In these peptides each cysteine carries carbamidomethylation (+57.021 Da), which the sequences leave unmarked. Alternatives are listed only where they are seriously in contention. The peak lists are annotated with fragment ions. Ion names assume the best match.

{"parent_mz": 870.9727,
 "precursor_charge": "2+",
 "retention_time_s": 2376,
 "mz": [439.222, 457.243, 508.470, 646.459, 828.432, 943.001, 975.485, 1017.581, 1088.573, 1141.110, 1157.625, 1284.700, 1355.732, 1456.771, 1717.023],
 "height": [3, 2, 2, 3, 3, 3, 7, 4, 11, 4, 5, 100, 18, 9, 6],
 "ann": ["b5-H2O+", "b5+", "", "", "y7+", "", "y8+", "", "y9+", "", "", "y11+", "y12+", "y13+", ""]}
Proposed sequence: GNITAPVIFALENEPR (90%)
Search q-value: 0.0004; Precursor neutral mass: 1739.931 Da

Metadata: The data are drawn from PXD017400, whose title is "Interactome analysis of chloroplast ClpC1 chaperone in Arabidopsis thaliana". Organism(s): Arabidopsis thaliana. The sample: material: rosette leaf, StrepTactin affinity eluate. Proteolytic enzyme: trypsin. Data were collected on Q Exactive.